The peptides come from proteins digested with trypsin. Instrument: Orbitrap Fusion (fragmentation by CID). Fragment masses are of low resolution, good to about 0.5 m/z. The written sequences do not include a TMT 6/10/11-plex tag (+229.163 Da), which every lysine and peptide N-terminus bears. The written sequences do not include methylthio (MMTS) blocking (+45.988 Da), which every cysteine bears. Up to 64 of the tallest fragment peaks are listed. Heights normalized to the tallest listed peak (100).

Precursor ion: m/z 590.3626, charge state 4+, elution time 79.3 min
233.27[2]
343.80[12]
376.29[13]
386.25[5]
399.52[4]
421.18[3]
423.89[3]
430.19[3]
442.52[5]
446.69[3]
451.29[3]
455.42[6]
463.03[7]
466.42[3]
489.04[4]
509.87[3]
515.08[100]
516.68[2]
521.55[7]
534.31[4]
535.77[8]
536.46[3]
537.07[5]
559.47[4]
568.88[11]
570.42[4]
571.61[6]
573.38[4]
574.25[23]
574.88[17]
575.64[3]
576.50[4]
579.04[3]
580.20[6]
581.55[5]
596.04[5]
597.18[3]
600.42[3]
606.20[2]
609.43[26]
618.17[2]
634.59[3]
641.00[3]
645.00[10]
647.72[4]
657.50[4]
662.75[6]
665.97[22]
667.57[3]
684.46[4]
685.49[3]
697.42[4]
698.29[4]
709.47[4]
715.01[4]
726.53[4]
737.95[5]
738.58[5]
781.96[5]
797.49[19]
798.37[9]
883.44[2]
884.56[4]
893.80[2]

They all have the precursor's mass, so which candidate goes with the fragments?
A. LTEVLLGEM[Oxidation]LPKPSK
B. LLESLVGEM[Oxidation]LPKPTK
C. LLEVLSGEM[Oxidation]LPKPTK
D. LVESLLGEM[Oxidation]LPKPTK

(C)

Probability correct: 0.99
Peak identities: y5(2+) at 515.08; b9(2+) at 609.43; y3 at 574.25; b10(2+) at 665.97; b5 at 797.49; y1 at 376.29; y7(2+) at 645.00; b5 iso1 at 798.37; b8(2+) at 535.77; b4 at 684.46; b6 at 884.56